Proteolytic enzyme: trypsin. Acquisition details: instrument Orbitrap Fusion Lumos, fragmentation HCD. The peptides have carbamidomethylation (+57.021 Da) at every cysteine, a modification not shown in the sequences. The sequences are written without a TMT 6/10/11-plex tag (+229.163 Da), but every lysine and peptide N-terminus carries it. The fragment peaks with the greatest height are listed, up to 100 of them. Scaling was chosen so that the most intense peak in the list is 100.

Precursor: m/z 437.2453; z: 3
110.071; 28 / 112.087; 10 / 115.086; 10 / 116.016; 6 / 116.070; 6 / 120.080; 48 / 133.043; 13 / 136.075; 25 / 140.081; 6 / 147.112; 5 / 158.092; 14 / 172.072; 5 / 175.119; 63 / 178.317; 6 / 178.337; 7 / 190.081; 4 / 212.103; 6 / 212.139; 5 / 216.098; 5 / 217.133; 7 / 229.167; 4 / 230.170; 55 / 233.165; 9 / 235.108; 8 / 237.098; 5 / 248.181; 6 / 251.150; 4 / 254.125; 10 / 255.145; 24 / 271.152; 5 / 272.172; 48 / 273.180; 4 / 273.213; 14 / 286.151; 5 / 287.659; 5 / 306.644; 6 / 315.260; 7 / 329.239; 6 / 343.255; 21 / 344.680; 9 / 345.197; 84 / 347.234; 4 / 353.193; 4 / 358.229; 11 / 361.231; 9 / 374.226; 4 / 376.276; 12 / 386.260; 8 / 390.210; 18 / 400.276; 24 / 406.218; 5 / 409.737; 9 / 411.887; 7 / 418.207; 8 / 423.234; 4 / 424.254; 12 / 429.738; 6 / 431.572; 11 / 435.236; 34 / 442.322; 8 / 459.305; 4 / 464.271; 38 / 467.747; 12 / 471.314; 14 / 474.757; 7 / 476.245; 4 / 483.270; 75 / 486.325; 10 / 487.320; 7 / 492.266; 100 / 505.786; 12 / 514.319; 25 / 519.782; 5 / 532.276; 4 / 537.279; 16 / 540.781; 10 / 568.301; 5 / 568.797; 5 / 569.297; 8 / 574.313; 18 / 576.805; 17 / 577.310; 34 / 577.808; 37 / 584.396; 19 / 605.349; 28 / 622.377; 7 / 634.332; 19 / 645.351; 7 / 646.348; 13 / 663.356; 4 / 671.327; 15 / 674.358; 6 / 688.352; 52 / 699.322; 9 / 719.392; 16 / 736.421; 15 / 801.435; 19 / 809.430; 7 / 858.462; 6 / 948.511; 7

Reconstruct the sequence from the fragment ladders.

A neutral mass of 1308.714 Da follows from the precursor at m/z 437.2453 with charge 3+.

y fragments, read from the C-terminus, starting with one water and one proton (19.018):
y1 175.119: +156.101 = R
y2 272.172: +97.053 = P
y3 435.236: +163.064 = Y
Last y -> MH+ (whole peptide): 874.49 = residues not identified by this step

b series from the N-terminal end, starting value H+ (1.007):
b1 345.197: +344.190 = D with the terminal +229.16
b2 492.266: +147.069 = F
b3 605.349: +113.083 = L/I
b4 719.392: +114.043 = N

From b 719.392, y 435.236 and the neutral mass: 156.10 = R

Match = DFLNRYPR, mass (calc.) = 1308.714 Da. The steps do not tell L from I, so the letters chosen there are not shown by the ladders.

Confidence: firm, 99%
Ion assignments:
ion	m/z
R-NH3 immonium	112.09
F immonium	120.08
Y immonium	136.08
y(1)-NH3	158.09
y(1)	175.12
whole tag	230.17
y(2)-NH3	255.15
NR internal	271.15
y(2)	272.17
y(4)-NH3²⁺	287.66
y(5)-NH3²⁺	344.68
b(1)	345.20
y(5)²⁺	353.19
y(6)²⁺	409.74
y(3)-NH3	418.21
b(5)-NH3²⁺	429.74
p-NH3³⁺	431.57
y(3)	435.24
a(2)	464.27
y(7)-NH3²⁺	474.76
y(7)²⁺	483.27
b(2)	492.27
b(6)²⁺	519.78
y(4)-NH3	574.31
b(3)	605.35
y(5)-NH3	688.35
b(4)	719.39
y(6)-NH3	801.44
b(5)-NH3	858.46
y(7)-NH3	948.51